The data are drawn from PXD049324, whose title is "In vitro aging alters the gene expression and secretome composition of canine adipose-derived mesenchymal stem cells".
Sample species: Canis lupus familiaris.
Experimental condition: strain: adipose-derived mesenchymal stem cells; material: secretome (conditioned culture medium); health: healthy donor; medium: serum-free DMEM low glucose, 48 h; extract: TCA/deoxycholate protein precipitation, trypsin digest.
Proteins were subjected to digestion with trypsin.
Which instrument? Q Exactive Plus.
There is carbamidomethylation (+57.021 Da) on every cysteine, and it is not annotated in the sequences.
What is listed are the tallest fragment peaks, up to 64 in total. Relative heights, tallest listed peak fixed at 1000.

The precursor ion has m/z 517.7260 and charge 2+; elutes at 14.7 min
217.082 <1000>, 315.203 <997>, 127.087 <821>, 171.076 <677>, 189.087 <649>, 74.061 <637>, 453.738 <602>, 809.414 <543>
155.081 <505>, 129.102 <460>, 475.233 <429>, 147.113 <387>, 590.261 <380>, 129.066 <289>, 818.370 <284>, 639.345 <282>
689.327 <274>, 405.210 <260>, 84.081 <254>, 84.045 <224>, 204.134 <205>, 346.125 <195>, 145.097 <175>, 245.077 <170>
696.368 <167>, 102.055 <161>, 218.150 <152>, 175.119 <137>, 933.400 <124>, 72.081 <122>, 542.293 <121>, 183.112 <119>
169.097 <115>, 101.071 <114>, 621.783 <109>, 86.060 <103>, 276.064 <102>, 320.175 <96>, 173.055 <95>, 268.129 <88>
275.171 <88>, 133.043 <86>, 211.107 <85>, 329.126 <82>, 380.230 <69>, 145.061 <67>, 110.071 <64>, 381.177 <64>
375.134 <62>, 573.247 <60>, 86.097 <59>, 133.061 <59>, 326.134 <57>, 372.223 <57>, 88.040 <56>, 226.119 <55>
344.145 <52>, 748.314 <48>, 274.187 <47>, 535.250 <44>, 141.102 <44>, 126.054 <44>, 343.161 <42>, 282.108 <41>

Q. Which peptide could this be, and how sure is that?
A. TDEVDCPAK (prob. 99%)

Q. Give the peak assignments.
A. 72.081 -> imm(V) | 74.061 -> a1 | 84.045 -> imm(E-H2O) | 84.081 -> imm(K-NH3) | 88.040 -> imm(D) | 102.055 -> imm(E) | 129.102 -> y1-H2O | 133.043 -> imm(C(cam)) | 141.102 -> PA-CO internal | 147.113 -> y1 | 169.097 -> PA internal | 189.087 -> a2 | 217.082 -> b2 | 218.150 -> y2 | 245.077 -> DE internal | 276.064 -> DC internal | 315.203 -> y3 | 326.134 -> DEV-H2O internal | 329.126 -> CPA internal | 344.145 -> DEV internal | 346.125 -> b3 | 375.134 -> VDC internal | 475.233 -> y4 | 590.261 -> y5 | 689.327 -> y6 | 818.370 -> y7 | 933.400 -> y8

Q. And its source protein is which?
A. Basement membrane-specific heparan sulfate proteoglycan core protein (HSPG2, A0A8C0RAX9), residues 293 to 301 (other genes whose proteins hold it: 1).

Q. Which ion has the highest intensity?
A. The signal at m/z 217.082 corresponds to b2, namely the first 2 residues (TD), charge 1+.

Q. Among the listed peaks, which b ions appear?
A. b2 and b3.

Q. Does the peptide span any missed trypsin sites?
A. None were missed.